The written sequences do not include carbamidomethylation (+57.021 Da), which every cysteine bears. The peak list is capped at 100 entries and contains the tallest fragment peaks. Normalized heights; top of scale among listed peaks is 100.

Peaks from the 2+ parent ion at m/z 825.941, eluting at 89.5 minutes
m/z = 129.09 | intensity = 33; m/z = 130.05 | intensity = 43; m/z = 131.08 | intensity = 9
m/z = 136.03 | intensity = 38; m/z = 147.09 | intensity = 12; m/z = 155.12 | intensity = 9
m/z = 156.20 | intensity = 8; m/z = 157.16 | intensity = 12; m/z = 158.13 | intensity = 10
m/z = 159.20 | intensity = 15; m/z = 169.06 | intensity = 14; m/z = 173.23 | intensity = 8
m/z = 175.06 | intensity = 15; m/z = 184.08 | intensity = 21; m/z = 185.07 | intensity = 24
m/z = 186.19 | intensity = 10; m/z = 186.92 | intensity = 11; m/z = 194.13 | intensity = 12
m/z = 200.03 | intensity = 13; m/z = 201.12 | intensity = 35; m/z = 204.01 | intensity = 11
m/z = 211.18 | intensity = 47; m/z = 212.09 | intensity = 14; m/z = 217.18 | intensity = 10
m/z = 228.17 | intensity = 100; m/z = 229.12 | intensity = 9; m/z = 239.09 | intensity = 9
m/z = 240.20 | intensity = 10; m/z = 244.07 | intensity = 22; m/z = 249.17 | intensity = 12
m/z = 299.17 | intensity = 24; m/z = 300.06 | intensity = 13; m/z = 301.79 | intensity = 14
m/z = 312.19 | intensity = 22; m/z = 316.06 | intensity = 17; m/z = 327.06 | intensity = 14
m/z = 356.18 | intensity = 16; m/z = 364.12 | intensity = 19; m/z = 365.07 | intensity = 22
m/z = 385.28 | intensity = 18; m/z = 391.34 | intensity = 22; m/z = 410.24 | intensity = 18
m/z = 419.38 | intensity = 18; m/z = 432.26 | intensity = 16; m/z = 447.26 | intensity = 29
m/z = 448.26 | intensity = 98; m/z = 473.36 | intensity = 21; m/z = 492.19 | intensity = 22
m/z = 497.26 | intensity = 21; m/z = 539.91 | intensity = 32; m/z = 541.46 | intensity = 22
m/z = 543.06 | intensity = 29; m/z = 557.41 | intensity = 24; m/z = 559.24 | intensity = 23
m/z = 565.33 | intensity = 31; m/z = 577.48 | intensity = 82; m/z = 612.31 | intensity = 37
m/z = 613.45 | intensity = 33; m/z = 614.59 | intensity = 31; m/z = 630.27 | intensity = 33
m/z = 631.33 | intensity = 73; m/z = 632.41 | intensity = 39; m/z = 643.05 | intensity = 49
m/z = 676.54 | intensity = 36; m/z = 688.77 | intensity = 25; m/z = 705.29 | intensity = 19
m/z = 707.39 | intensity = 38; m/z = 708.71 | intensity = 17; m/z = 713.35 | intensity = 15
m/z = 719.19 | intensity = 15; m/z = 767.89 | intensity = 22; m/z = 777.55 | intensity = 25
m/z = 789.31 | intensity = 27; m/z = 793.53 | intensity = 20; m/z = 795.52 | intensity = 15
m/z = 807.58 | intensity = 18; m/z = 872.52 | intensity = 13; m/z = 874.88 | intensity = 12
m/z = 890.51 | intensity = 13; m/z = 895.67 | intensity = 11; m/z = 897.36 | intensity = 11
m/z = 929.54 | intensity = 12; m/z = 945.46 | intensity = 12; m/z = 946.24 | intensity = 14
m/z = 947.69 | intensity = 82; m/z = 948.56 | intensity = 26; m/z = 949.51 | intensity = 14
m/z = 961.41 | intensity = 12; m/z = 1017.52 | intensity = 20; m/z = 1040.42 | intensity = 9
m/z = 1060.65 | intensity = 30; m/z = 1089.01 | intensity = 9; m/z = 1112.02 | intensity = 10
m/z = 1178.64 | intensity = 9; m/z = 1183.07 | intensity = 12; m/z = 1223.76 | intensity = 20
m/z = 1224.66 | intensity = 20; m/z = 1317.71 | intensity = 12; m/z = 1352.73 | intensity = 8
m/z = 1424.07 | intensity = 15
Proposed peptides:
- VQAEYLGLTVEGPFK | 0.99
Intensity explained: 33%
Protein: Adenosylhomocysteinase (FOXG_09273, A0A0J9VB46)
Residues: 429-443
Taxon: Fusarium oxysporum
Residues whose order the peaks leave open: V1-Q2, P13-F14
Explained peaks: y1-H2O (129.09) | imm. Y (136.03) | y1 (147.09) | b2-NH3 (211.18) | b2 (228.17) | b3 (299.17) | y3 (391.34) | b4-H2O (410.24) | y4 (448.26) | y5 (577.48) | y11++ (612.31) | y6 (676.54) | y7 (777.55) | y8 (890.51) | y9 (947.69) | y9 isotope (948.56) | y10 (1060.65) | y11 (1223.76) | y12 (1352.73)

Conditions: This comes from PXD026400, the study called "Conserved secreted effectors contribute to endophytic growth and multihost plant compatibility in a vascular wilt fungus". This one is from Fusarium oxysporum f. sp. lycopersici 4287. Sample conditions: strain: 4287; extract: secreted proteins, 3 kDa cutoff concentrate, in-gel trypsin digest. The proteins were cleaved with trypsin. Instrument: LTQ Orbitrap Elite. Fragments were measured at unit resolution, so match them within 0.5 m/z.